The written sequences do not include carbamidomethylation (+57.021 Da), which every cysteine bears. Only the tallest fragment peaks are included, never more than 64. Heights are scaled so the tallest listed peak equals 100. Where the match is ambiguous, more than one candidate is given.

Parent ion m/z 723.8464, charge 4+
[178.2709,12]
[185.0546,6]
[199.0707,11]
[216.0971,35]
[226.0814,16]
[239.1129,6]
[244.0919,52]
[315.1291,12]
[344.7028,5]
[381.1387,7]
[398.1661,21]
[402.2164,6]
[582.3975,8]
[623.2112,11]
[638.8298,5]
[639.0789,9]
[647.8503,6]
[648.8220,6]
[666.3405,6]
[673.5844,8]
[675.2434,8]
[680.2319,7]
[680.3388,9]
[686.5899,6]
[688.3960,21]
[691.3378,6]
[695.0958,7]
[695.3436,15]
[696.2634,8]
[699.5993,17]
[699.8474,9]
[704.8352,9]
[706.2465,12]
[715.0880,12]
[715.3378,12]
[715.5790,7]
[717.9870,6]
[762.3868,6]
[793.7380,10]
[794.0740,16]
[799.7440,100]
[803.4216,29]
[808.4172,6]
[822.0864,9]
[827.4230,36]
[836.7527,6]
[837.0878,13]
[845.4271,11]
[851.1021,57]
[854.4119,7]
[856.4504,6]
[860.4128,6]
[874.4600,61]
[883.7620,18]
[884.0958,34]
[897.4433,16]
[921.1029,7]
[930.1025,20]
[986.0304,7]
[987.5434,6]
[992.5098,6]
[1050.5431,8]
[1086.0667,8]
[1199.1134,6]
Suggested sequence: unassigned
Neutral mass: 2891.356 Da

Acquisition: Species listed for the study: Saccharomyces cerevisiae and Homo sapiens. Sample conditions: extract: phosphopeptides (Fe(III)-IMAC enrichment). Analysis was carried out on Orbitrap Fusion Lumos.